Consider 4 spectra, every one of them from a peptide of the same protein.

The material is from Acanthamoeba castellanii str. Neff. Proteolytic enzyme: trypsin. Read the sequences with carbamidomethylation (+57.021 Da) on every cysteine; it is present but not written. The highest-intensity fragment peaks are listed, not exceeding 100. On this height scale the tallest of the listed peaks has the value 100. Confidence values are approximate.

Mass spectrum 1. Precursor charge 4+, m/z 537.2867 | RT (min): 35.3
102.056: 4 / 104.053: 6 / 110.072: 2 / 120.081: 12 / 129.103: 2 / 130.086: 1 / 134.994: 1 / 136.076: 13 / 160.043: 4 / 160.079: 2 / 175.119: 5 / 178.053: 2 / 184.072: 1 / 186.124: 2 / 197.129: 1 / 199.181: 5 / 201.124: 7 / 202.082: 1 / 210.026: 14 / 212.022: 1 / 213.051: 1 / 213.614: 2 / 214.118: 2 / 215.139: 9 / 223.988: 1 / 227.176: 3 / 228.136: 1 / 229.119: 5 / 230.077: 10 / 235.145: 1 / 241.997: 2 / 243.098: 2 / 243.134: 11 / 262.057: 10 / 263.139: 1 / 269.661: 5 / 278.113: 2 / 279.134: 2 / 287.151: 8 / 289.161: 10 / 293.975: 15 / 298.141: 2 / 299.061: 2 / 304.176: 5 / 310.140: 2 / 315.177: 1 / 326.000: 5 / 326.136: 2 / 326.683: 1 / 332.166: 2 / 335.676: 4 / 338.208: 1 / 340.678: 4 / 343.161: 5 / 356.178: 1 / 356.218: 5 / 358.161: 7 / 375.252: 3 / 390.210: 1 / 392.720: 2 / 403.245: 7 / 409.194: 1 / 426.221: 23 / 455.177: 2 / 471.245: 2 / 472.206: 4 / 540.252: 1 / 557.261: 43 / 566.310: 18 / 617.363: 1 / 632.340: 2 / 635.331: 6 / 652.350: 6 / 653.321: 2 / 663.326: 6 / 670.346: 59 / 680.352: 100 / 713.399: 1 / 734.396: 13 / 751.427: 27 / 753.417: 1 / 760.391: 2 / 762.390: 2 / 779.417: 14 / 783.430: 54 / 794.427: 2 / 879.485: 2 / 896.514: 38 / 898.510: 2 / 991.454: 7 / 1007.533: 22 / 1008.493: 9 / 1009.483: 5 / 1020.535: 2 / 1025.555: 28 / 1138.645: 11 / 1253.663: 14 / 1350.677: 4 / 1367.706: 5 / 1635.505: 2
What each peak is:
- 680.352: b5
- 670.346: y5
- 783.430: y6
- 557.261: y4
- 896.514: y7
- 1025.555: y8
- 751.427: a6
- 426.221: y3
- 566.310: b4
- 1253.663: y10
- 779.417: b6
- 136.076: imm Y
- 120.081: imm F
- 1138.645: y9
- 243.134: internal LE
- 230.077: internal ND
- 289.161: y2
- 1008.493: b8
- 215.139: internal LE-CO
- 287.151: b2-NH3
- 201.124: internal DL-CO
- 403.245: b3
- 991.454: b8-NH3
- 358.161: internal DLE
- 104.053: imm M
- 663.326: b5-NH3
- 229.119: internal DL
- 356.218: internal LEL
- 1367.706: y11
- 343.161: internal NDL
- 175.119: y1
- 304.176: b2
- 199.181: internal LL-CO
- 335.676: y5^2
- 102.056: imm E
- 1350.677: y11-NH3
- 340.678: b5^2
- 472.206: internal NDLE
- 227.176: internal LL
- 375.252: a3
- 653.321: y5-NH3
- 471.245: internal DLEL
- 279.134: y4^2
- 110.072: imm H
- 278.113: internal YN
- 332.166: b5-NH3^2
- 214.118: internal NV
- 186.124: internal NV-CO
- 762.390: b6-NH3
- 879.485: y7-NH3
- 213.614: y3^2
- 409.194: y3-NH3
- 338.208: internal LEL-H2O
- 235.145: internal VY-CO
- 202.082: internal ND-CO
- 390.210: b6^2
- 263.139: internal VY
Candidates, best first:
#1 FRVYNVNDLELLLMHNR 0.99

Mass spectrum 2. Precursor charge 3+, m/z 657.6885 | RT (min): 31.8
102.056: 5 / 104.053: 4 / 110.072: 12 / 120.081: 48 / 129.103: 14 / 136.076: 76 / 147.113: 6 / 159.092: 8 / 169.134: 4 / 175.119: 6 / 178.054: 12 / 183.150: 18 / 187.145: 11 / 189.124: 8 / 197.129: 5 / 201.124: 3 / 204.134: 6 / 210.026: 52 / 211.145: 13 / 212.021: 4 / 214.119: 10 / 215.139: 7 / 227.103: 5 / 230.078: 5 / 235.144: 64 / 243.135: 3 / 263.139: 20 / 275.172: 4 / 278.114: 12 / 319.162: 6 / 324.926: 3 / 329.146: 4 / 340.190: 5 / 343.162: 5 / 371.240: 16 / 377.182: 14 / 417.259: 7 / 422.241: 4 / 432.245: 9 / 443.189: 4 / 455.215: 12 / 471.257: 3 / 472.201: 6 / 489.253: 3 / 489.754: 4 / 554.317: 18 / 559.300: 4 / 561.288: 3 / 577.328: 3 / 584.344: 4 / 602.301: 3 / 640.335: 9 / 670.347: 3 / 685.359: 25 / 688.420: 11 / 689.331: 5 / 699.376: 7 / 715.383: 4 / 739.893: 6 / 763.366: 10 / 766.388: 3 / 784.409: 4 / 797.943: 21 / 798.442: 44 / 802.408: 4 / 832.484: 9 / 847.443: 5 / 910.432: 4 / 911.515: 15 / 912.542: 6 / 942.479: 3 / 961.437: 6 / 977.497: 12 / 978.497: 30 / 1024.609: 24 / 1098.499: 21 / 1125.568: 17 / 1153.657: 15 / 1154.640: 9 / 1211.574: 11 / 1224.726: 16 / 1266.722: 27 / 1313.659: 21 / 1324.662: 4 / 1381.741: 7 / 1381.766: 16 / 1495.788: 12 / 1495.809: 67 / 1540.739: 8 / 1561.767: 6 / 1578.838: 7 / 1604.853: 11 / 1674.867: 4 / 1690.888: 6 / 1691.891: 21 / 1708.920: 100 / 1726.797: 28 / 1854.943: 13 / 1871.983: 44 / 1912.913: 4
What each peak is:
- 1708.920: y14
- 136.076: imm Y
- 1495.809: y12
- 235.144: a2
- 798.442: y6
- 1871.983: y15
- 685.359: y5
- 1024.609: y8
- 1691.891: y14-NH3
- 797.943: y13^2
- 263.139: b2
- 554.317: y4
- 1381.766: y11
- 1153.657: y9
- 129.103: y1-H2O
- 377.182: b3
- 1854.943: y15-NH3
- 110.072: imm H
- 278.114: internal YN
- 214.119: internal NV
- 417.259: y3
- 215.139: internal LE-CO
- 472.201: internal NDLE
- 739.893: y12-NH3^2
- 147.113: y1
- 102.056: imm E
- 230.078: internal ND
- 343.162: internal NDL
- 329.146: internal VND
- 443.189: internal NVND
- 104.053: imm M
- 577.328: y9^2
- 243.135: internal LE
Candidates, best first:
#1 VYNVNDLELLLMHNRK 0.99

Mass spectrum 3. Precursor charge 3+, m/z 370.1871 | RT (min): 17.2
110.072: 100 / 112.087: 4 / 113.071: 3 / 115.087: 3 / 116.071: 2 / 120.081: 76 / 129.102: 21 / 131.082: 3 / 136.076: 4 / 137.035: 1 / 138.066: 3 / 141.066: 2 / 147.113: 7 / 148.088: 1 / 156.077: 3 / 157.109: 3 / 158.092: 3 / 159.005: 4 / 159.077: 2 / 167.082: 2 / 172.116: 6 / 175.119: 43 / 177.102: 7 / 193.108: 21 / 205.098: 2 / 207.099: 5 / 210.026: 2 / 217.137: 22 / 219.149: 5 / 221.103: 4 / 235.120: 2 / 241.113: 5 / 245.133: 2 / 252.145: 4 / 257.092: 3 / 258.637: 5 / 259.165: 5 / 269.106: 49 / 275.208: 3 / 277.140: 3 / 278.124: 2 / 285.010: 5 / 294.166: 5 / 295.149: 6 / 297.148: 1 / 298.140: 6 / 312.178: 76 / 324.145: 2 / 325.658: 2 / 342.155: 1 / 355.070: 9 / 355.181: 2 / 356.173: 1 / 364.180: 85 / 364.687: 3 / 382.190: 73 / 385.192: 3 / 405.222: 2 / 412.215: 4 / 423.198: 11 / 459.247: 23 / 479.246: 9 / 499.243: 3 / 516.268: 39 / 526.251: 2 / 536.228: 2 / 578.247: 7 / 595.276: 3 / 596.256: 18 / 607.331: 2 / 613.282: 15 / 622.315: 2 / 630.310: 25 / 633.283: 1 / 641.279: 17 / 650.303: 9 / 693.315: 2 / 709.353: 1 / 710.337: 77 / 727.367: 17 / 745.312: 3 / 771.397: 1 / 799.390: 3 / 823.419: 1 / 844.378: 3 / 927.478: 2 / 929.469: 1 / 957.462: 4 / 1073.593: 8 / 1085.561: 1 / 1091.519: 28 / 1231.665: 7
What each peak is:
- 110.072: imm H
- 364.180: y6^2
- 710.337: y6-NH3
- 312.178: y2
- 120.081: imm F
- 382.190: b3
- 269.106: b2
- 175.119: y1
- 516.268: y4
- 630.310: y5
- 459.247: y3
- 217.137: internal ML-CO
- 727.367: y6
- 613.282: y5-NH3
- 650.303: b6
- 479.246: b4
- 177.102: internal GF-CO
- 295.149: y2-NH3
- 258.637: y4^2
- 294.166: y2-H2O
- 241.113: a2
- 412.215: y7-NH3^2
- 112.087: imm R-NH3
- 158.092: y1-NH3
- 499.243: y4-NH3
- 157.109: y1-H2O
- 245.133: internal ML
- 622.315: a6
- 325.658: b6^2
- 205.098: internal GF
- 633.283: b6-NH3
- 823.419: y7-NH3
- 342.155: internal GFH
- 297.148: b5^2
Candidates, best first:
#1 HMLPNGFHR 0.99

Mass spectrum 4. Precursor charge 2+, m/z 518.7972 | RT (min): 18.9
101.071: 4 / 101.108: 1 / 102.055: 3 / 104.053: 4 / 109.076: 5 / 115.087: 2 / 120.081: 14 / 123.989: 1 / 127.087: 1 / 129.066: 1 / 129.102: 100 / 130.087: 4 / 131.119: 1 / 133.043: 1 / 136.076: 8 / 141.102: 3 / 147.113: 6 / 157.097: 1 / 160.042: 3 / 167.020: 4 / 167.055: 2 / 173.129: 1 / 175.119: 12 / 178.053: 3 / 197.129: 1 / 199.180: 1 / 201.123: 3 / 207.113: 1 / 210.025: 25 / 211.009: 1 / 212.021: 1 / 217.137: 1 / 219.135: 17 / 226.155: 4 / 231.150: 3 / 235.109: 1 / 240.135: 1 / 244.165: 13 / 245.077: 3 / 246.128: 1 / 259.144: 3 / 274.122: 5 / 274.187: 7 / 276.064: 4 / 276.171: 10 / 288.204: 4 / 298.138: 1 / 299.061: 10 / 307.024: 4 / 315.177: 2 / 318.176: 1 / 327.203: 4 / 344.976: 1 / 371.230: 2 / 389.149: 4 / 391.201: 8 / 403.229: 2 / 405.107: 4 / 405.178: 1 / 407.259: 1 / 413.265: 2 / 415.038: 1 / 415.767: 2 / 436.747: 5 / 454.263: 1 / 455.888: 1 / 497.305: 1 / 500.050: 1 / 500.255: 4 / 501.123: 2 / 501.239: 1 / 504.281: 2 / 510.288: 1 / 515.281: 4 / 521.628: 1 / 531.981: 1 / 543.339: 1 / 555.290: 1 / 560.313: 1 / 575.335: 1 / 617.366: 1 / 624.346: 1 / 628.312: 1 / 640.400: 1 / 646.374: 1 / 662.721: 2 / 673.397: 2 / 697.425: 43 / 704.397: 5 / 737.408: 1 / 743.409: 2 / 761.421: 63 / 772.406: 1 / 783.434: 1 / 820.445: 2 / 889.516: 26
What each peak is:
- 129.102: y1-H2O
- 761.421: y7
- 697.425: y7-CH4SO
- 889.516: y8
- 120.081: imm F
- 244.165: y2
- 276.171: b2
- 391.201: y3
- 147.113: y1
- 704.397: y6
- 436.747: y8-NH3^2
- 226.155: y2-H2O
- 327.203: y3-CH4SO
- 130.087: y1-NH3
- 104.053: imm M
- 259.144: b2-NH3
- 504.281: y4
- 315.177: b3-H2O
- 371.230: internal GSLI
- 743.409: y7-H2O
- 617.366: y5
- 640.400: y6-CH4SO
- 101.108: imm K
- 510.288: p-NH3^2
Candidates, best first:
#1 FKGSLIM(ox)PK 0.99

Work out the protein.
Ribosomal protein L32, putative (ACA1_334790, L8GXK0).

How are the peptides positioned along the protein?
FKGSLIMPK (47-55), HMLPNGFHR (66-74), FRVYNVNDLELLLMHNR (75-91), VYNVNDLELLLMHNRK (77-92).

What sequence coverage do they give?
The coverage comes to 36 of 133 residues, or 27%.